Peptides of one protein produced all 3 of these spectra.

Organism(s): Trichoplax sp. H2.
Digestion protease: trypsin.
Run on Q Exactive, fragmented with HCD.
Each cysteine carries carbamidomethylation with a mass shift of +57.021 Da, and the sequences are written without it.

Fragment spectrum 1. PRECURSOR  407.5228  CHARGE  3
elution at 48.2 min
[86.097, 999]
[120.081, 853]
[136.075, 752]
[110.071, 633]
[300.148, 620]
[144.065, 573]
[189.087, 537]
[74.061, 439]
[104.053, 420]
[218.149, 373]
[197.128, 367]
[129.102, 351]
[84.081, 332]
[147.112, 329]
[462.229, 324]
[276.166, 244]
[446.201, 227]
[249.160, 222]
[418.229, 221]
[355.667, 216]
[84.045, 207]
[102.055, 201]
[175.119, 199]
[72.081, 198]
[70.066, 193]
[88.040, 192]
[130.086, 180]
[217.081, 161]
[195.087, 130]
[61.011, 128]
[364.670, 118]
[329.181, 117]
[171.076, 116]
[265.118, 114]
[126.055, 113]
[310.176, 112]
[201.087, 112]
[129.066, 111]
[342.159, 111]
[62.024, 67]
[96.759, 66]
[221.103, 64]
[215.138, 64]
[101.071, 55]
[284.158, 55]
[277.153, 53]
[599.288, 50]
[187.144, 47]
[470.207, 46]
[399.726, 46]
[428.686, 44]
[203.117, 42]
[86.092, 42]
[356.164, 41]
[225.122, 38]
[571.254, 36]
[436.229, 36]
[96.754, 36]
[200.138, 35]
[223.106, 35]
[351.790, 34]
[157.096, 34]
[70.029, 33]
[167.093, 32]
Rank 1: DTLYEHGETR, probability 99%
Fragment ions:
- 74.061: imm(T)
- 84.045: imm(E-H2O)
- 86.097: imm(L/I)
- 88.040: a1
- 102.055: imm(E)
- 110.071: imm(H)
- 136.075: imm(Y)
- 167.093: HG-CO internal
- 175.119: y1
- 187.144: TL-CO internal
- 189.087: a2
- 195.087: HG internal
- 197.128: TL-H2O internal
- 215.138: TL internal
- 217.081: b2
- 223.106: y4-NH3(2+)
- 249.160: LY-CO internal
- 276.166: y2
- 277.153: LY internal
- 300.148: y5(2+)
- 355.667: y6-H2O(2+)
- 364.670: y6(2+)
- 446.201: y7(2+)
- 462.229: y4
- 599.288: y5

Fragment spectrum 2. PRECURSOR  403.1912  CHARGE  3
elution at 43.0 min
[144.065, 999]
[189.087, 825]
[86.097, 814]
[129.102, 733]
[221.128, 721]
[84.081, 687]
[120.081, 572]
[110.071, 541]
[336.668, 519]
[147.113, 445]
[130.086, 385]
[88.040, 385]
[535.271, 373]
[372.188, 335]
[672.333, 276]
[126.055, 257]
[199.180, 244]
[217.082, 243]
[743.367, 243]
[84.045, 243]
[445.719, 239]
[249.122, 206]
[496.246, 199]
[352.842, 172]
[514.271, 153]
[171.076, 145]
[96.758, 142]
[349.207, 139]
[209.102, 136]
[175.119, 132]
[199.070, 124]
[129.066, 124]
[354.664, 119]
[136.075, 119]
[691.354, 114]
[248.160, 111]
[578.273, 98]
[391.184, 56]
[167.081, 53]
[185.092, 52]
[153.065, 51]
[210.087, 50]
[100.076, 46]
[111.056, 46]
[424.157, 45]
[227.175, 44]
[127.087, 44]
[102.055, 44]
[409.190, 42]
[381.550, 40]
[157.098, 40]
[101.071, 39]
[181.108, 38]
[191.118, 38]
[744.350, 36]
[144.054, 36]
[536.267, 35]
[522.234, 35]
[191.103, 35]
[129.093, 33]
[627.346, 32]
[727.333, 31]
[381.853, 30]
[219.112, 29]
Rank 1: DTTFAHGETTK, probability 99%
Fragment ions:
- 84.045: imm(E-H2O)
- 84.081: imm(K-NH3)
- 88.040: a1
- 102.055: imm(E)
- 110.071: imm(H)
- 120.081: imm(F)
- 129.102: y1-H2O
- 130.086: y1-NH3
- 147.113: y1
- 181.108: AH-CO internal
- 189.087: a2
- 191.118: FA-CO internal
- 199.070: b2-H2O
- 209.102: AH internal
- 217.082: b2
- 219.112: FA internal
- 221.128: TF-CO internal
- 248.160: y2
- 249.122: TF internal
- 336.668: y6(2+)
- 349.207: y3
- 372.188: y7(2+)
- 445.719: y8(2+)
- 496.246: y9(2+)
- 535.271: y5
- 672.333: y6
- 743.367: y7

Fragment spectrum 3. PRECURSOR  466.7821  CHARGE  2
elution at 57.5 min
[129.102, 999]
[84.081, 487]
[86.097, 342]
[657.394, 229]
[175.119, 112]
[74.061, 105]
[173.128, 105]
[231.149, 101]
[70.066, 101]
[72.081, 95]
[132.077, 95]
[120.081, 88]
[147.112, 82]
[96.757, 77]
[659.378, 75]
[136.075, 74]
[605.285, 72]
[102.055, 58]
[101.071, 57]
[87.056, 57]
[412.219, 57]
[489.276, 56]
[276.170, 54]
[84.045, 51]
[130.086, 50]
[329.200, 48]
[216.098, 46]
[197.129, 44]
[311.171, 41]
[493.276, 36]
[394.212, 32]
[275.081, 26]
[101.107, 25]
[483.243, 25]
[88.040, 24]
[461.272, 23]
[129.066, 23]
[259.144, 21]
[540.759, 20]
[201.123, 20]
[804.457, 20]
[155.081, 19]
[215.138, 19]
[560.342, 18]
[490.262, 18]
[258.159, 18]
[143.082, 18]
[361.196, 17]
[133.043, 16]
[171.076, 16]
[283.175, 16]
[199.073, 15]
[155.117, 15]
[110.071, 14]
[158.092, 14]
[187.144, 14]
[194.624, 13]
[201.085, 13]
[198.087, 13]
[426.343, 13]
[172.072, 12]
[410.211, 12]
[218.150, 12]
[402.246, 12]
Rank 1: KFPVNTVK, probability 99%
Fragment ions:
- 70.066: imm(P)
- 72.081: imm(V)
- 74.061: imm(T)
- 84.081: imm(K-NH3)
- 87.056: imm(N)
- 101.107: a1
- 120.081: imm(F)
- 129.102: y1-H2O
- 130.086: y1-NH3
- 147.112: y1
- 258.159: b2-H2O
- 259.144: b2-NH3
- 276.170: b2
- 329.200: y6(2+)
- 461.272: y4
- 560.342: y5
- 657.394: y6
- 804.457: y7

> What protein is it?
VWFC domain-containing protein (TRIADDRAFT_64394, B3SCG0, Trichoplax adhaerens).